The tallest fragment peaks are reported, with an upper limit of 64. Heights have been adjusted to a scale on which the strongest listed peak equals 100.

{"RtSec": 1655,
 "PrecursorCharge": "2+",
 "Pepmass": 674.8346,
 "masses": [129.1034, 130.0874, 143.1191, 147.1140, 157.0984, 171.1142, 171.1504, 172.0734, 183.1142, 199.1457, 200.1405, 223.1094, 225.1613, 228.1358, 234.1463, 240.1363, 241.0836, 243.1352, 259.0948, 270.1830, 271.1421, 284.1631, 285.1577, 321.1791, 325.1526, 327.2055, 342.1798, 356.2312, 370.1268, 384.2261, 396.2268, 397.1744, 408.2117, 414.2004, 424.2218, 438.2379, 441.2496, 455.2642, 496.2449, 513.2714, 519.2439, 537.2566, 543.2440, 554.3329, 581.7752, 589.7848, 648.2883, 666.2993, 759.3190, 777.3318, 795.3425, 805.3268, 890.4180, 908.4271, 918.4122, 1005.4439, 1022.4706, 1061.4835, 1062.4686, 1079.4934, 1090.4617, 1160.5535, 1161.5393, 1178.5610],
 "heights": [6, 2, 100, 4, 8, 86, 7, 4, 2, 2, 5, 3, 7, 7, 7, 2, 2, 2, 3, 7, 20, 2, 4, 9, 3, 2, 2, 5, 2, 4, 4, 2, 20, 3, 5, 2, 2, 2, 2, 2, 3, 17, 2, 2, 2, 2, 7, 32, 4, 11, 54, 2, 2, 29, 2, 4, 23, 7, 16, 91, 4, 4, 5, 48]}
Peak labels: 129.10: y_1-H2O, 130.09: y_1-NH3, 143.12: a_2, 147.11: y_1, 157.10: int. VG, 171.11: b_2, 171.15: int. VV-CO, 172.07: int. GN, 199.15: int. VV, 200.14: int. NL-CO, 228.14: int. NL, 234.15: y_2, 241.08: int. EE-H2O, 243.14: int. LE, 259.09: int. EE, 270.18: b_3, 271.14: int. VGN, 285.16: int. GNL, 321.18: y_3, 327.21: b_4, 384.23: int. VGNL, 408.21: y_4, 414.20: int. GNLE, 424.22: b_5-NH3, 441.25: b_5, 519.24: y_5-H2O, 537.26: y_5, 554.33: b_6, 589.78: y_11 2+, 648.29: y_6-H2O, 666.30: y_6, 777.33: y_7-H2O, 795.34: y_7, 890.42: y_8-H2O, 908.43: y_8, 1005.44: y_9-NH3, 1022.47: y_9, 1061.48: y_10-H2O, 1062.47: y_10-NH3, 1079.49: y_10, 1160.55: y_11-H2O, 1161.54: y_11-NH3, 1178.56: y_11
Candidate: AVVGNLEEESSSK
Est. probability: 0.99
Close rivals: none
Elemental formula: C55H93N15O24
Matched intensity: 92%
Bonds covered: 11 of 12
Source protein: SWI/SNF-related matrix-associated actin-dependent regulator of chromatin subfamily E member 1-like isoform X1 (LOC113500358, A0A7E5W8B8)
Protein's organism: Trichoplusia ni
Order taken from the database: A1-V2

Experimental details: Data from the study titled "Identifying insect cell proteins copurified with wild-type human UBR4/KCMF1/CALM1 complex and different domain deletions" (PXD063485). The sample under study is from Trichoplusia ni. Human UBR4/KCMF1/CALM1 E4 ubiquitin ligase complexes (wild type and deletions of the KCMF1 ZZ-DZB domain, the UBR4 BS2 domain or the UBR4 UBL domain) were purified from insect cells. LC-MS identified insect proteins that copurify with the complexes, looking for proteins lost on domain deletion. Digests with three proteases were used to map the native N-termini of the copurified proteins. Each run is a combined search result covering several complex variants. Experimental condition: strain: High Five cells; material: purified recombinant human UBR4/KCMF1/CALM1 complex with copurified insect proteins; extract: HisTrap affinity and size-exclusion purification. The peptides come from proteins digested with trypsin. These are HCD spectra acquired on Orbitrap Exploris 480.